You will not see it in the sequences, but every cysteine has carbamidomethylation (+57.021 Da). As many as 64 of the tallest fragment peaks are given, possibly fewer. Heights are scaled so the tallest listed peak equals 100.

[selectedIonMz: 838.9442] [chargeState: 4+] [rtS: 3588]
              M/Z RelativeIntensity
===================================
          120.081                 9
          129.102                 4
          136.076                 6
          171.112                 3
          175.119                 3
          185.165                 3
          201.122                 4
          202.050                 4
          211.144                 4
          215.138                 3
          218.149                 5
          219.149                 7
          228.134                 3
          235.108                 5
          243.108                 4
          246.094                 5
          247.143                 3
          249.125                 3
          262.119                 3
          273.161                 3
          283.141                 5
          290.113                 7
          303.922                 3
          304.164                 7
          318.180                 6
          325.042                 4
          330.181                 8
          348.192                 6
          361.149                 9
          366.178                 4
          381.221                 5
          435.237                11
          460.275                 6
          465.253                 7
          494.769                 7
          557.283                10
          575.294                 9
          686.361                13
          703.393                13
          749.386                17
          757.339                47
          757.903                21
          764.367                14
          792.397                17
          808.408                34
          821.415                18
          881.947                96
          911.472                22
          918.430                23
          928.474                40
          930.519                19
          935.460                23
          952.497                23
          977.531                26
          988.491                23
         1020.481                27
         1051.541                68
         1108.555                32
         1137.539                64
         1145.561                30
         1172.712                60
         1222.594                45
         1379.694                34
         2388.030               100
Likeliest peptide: W[Dioxidation]AALLDHLVGNVGIVFTNQDLNQVKDEIAK
Confidence: 0.40
Precursor neutral mass: 3351.748 Da
Peak labels: y2 (218.149); y4 (460.275); y5 (575.294); y6 (703.393); y8 (930.519); y13^2 (757.903); y14^2 (808.408); y15^2 (881.947); b2 (290.113); b3 (361.149); b8 (952.497); b9 (1051.541); y1-18 (129.102); y2-17 (201.122); y5-18 (557.283); y6-17 (686.361); y13-17^2 (749.386); b17-17^2 (911.472); a2 (262.119); internal VFT-18 (330.181); internal VFT (348.192); internal LDH (366.178); imm. F (120.081)

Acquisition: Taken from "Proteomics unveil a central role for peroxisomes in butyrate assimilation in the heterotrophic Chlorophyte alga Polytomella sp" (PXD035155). The origin of the sample is Polytomella sp. SAG 198.80. The sample: strain: SAG 198.80; material: cells; medium: HBP medium with butyrate (1 gC/L); time: exponential growth phase. The peptides result from digestion with trypsin. Instrument: Q Exactive HF.